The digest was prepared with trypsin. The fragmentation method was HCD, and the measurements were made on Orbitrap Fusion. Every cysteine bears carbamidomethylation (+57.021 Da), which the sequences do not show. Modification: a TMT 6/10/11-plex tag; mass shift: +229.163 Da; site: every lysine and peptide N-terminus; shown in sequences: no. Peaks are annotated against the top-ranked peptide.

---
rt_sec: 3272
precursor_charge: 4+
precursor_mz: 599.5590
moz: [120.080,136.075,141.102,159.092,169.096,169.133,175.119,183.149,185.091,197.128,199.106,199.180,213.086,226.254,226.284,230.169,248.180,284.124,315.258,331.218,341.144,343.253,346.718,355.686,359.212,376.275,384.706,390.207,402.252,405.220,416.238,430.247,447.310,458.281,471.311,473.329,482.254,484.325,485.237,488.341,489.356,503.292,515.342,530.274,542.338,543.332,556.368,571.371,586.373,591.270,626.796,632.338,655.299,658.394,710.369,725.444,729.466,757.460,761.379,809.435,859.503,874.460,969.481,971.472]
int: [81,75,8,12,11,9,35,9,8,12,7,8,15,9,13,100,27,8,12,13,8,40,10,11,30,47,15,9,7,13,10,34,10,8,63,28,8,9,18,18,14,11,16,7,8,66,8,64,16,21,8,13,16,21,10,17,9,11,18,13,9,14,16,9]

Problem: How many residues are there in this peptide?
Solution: The peptide has 19 residues.

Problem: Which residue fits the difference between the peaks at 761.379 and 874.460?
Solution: The match is leucine or isoleucine (L/I): gap 113.081, residue mass 113.084.

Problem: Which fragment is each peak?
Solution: y1 175.119, y3 390.207, y4 503.292, y5 632.338, y6 761.379, y7 874.460, b2 482.254, b4 710.369, b4^2 355.686, b5 809.435, b5^2 405.220, b6^2 485.237, b8^2 591.270, b9^2 626.796, b10^2 655.299, tag ion 230.169

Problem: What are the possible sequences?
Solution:
  DHVEVCPDAGVIIEELSQR 0.99